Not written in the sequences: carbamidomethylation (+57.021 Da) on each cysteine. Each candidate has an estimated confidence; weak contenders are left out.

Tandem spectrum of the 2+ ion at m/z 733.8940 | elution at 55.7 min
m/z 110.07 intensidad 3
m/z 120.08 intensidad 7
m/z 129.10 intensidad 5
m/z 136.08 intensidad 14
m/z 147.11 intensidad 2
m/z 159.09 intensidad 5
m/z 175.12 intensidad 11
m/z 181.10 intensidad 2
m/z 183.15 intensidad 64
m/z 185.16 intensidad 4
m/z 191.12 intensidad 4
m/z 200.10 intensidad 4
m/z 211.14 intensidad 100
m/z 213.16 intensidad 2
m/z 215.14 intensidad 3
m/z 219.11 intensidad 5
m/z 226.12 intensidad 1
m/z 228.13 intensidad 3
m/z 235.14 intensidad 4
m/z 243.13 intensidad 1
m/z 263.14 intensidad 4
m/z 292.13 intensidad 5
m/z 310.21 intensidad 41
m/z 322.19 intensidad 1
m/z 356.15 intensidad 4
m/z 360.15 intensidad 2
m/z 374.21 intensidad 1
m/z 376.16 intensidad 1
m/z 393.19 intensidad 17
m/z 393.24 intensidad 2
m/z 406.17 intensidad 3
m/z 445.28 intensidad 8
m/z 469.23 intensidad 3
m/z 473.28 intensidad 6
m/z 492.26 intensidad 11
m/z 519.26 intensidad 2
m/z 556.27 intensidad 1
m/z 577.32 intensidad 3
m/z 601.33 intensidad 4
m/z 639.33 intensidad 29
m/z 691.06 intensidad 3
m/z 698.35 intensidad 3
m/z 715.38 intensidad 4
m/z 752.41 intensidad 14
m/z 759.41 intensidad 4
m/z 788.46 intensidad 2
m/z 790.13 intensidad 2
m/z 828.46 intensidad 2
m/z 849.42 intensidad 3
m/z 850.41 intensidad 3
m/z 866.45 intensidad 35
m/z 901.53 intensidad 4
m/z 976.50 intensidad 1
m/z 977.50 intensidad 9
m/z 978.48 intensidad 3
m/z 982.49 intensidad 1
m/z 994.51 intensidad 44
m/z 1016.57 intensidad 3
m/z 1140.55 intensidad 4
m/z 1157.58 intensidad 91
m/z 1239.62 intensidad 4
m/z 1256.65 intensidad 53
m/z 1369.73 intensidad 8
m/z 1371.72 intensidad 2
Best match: PLVYQNIFVSMR (high)
Elemental formula: C68H107N17O17S
Calculated mass: 1465.7752 Da
Precursor mass error: -1.2 ppm
Bond coverage: 10 of 11
Precursor neutral mass: 1465.773 Da
Identified fragments: 211.14 = b2, 1157.58 = y9, 183.15 = a2, 1256.65 = y10, 994.51 = y8, 310.21 = b3, 866.45 = y7, 639.33 = y5, 393.19 = y3, 752.41 = y6, 136.08 = imm. Y, 492.26 = y4, 175.12 = y1, 977.50 = y8-NH3, 445.28 = a4, 1369.73 = y11, 120.08 = imm. F, 473.28 = b4, 292.13 = internal YQ, 1140.55 = y9-NH3, 601.33 = b5, 235.14 = internal VY-CO, 185.16 = internal LV-CO, 263.14 = internal VY, 715.38 = b6, 1239.62 = y10-NH3, 698.35 = b6-NH3, 406.17 = internal YQN, 228.13 = internal NI, 519.26 = internal YQNI, 828.46 = b7, 213.16 = internal LV, 976.50 = y8-H2O, 376.16 = y3-NH3

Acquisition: Taxon: Homo sapiens. Digestion protease: trypsin. Fragmentation type: HCD.